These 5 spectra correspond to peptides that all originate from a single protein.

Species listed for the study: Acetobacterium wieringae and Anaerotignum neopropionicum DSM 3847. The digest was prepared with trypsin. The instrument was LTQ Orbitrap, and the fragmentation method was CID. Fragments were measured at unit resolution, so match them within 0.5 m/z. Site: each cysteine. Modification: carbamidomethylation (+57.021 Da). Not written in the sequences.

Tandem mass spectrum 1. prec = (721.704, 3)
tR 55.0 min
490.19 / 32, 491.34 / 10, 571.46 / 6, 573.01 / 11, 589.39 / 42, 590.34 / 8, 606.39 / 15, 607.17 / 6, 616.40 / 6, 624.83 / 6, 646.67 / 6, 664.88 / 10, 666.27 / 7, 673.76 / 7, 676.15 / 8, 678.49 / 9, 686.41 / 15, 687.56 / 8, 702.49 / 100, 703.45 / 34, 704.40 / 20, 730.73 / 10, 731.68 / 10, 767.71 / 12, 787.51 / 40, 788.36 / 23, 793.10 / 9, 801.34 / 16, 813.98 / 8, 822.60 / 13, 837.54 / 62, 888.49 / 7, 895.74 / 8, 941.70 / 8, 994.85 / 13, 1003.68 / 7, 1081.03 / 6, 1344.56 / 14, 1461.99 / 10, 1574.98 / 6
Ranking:
* ELNYAIIDEVDSVLVDEAR: 0.99
Ion assignments:
702.49 y6+
837.54 b15++
589.39 y5+
703.45 y6+ 13C
490.19 y4+
801.34 y7+
686.41 b6-H2O+
822.60 y15++
994.85 b18++
491.34 y4+ 13C
664.88 y12-H2O++
731.68 b13++
730.73 y13++
1461.99 b13+
590.34 y5+ 13C
687.56 b6-H2O+ 13C
673.76 y12++
1003.68 y9+
888.49 y8+
616.40 y11++
1574.98 b14+
571.46 y5-H2O+

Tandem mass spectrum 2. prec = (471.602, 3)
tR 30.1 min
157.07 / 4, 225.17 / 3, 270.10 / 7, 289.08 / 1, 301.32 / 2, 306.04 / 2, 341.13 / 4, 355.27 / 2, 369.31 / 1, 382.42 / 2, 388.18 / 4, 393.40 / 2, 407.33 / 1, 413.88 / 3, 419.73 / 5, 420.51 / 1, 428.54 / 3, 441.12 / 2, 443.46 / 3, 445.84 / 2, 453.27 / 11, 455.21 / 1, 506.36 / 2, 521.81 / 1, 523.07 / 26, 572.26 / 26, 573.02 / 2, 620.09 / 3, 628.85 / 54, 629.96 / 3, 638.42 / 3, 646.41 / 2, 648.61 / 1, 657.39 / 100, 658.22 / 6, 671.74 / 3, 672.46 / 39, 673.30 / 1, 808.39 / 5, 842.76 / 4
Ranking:
* VGLVVHGLSFQEK: 0.99
Ion assignments:
657.39 y12++
628.85 y11++
523.07 y9++
572.26 y10++
270.10 b3+
419.73 y11+++
808.39 y7+
388.18 b8++
157.07 b2+
638.42 y5+

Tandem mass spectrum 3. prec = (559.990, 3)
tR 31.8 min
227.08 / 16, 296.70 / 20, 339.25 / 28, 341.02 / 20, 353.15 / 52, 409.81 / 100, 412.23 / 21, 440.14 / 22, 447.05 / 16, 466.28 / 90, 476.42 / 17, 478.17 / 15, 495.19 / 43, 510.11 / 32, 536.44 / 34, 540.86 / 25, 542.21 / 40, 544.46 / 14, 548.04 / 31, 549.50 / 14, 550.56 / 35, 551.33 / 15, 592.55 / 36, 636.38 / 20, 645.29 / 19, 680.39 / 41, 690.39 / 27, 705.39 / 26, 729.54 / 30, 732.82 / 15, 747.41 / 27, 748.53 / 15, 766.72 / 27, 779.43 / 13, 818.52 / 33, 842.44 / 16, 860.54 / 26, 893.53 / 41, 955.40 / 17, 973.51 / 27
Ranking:
* HATGQPILIGTISIEK: 0.99
Ion assignments:
409.81 b8++
466.28 b9++
353.15 b7++
495.19 b5+
592.55 y11++
536.44 b11-H2O++
818.52 b8+
973.51 y9+
747.41 y7+
766.72 b15++
690.39 y6+
705.39 b7+
860.54 y8+
296.70 b6++
636.38 b13-H2O++
645.29 b13++
476.42 y4+
748.53 y7+ 13C
478.17 b5-NH3+

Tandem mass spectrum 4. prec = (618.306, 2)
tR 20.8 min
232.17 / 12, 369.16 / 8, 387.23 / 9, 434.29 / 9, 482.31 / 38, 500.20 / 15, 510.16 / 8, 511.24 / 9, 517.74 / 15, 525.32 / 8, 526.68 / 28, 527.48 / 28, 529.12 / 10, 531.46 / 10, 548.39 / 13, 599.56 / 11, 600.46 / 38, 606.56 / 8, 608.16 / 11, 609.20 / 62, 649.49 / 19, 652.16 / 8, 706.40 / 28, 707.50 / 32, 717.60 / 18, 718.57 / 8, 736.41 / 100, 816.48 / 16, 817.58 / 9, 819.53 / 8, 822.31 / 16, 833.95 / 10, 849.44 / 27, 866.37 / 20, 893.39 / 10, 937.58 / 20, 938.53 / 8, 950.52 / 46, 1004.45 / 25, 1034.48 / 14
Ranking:
* DAVTISTNMAGR: 0.99
Ion assignments:
736.41 y7+
609.20 prec-H2O++
950.52 y9+
482.31 b5-H2O+
849.44 y8+
1004.45 b10+
649.49 y6+
500.20 b5+
548.39 y5+
232.17 y2+
434.29 y4+
387.23 b4+
525.32 y10++
369.16 b4-H2O+

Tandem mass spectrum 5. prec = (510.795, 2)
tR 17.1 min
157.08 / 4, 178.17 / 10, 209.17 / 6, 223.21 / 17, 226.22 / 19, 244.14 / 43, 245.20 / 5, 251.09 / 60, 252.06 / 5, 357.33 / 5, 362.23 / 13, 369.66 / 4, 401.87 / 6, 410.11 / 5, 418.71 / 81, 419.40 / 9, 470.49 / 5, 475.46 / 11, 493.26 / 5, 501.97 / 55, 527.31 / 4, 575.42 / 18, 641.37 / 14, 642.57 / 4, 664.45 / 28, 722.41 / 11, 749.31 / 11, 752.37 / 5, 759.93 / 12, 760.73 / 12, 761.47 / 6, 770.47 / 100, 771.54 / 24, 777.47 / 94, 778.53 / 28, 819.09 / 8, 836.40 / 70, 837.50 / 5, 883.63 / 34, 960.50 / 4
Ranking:
* HLEANVLPK: 0.99
Ion assignments:
770.47 y7+
777.47 b7+
251.09 b2+
501.97 prec-H2O++
244.14 y2+
883.63 y8+
778.53 b7+ 13C
664.45 b6+
771.54 y7+ 13C
226.22 y2-H2O+ or b4++
223.21 a2+
641.37 y6+
362.23 b3-H2O+
357.33 y3+
752.37 y7-H2O+

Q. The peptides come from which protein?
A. Protein translocase subunit SecA (secA, A0A1F2PM99, Acetobacterium wieringae).

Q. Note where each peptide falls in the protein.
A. VGLVVHGLSFQEK (151-163), ELNYAIIDEVDSVLVDEAR (199-217), HATGQPILIGTISIEK (424-439), DAVTISTNMAGR (476-487), HLEANVLPK (658-666).

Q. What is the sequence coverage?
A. Covered: 69 of 836 residues = 8%.